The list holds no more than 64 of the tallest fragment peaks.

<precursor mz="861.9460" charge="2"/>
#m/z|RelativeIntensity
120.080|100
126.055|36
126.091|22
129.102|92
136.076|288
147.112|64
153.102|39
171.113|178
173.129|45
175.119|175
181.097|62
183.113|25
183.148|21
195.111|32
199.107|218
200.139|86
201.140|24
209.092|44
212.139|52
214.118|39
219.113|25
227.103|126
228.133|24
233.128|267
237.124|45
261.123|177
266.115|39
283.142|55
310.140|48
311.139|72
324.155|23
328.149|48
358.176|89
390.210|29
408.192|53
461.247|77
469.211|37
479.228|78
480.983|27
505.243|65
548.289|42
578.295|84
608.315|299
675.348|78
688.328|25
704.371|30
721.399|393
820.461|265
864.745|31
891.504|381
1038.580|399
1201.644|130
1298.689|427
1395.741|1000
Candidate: TPEPPYFAVIFASQR
Match probability: 99%
Elemental formula: C82H119N19O22
Error: -0.2 ppm
Matched intensity: 88%
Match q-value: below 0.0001
From protein: Antibiotic biosynthesis monooxygenase family protein (BG04_4069, A0A0B6AHJ9)
Organism: Priestia megaterium
Order taken from the database: T1-P2, S13-Q14
Peak identities: 120.080 = imm F, 136.076 = imm Y, 171.113 = a2, 175.119 = y1, 181.097 = b2-H2O, 195.111 = internal PP, 199.107 = b2, 209.092 = internal PE-H2O, 219.113 = internal FA, 227.103 = internal PE, 233.128 = internal PY-CO, 261.123 = internal PY, 283.142 = internal YF-CO, 310.140 = b3-H2O, 311.139 = internal YF, 324.155 = internal PEP, 328.149 = b3, 358.176 = internal PPY, 390.210 = y3, 408.192 = internal PYF, 461.247 = y4, 479.228 = internal PYFA, 505.243 = internal PPYF, 578.295 = internal PYFAV, 608.315 = y5, 675.348 = internal PPYFAV, 704.371 = y6-NH3, 721.399 = y6, 820.461 = y7, 891.504 = y8, 1038.580 = y9, 1201.644 = y10, 1298.689 = y11, 1395.741 = y12

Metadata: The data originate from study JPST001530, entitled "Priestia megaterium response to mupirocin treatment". The analysed material came from Priestia megaterium NBRC 15308 = ATCC 14581. Enzymatic digestion was performed using trypsin. Which instrument? Q Exactive.